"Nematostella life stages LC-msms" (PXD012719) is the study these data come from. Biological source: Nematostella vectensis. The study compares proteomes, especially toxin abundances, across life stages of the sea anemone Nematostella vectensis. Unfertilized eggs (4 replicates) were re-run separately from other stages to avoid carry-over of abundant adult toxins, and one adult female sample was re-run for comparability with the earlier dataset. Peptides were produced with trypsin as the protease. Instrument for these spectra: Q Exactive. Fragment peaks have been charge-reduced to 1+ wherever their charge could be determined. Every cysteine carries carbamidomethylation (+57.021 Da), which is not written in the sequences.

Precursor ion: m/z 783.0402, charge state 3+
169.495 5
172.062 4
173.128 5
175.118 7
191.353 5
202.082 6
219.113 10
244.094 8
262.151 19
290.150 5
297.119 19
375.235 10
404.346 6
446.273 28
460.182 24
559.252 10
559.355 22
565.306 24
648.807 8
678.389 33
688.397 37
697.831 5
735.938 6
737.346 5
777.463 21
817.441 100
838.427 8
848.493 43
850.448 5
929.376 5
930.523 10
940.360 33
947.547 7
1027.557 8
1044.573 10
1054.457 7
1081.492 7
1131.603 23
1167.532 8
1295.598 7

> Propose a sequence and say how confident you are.
#1 FAAYQDEDIYSNLEEIALSR (0.99)

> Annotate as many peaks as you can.
y1 at 175.118, int SN at 202.082, b2 at 219.113, int QD at 244.094, y2 at 262.151, b3 at 290.150, y3 at 375.235, y4 at 446.273, y5 at 559.355, y6 at 688.397, y7 at 817.441, y8 at 930.523, b8 at 940.360, y9 at 1044.573, y10 at 1131.603

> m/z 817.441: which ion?
What appears at m/z 817.441 is y7, namely the last 7 residues (EEIALSR), charge 1+.

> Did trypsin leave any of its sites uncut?
Zero.

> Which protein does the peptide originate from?
Uncharacterized protein (NEMVEDRAFT_v1g248472, A7T185), residues 152 to 171.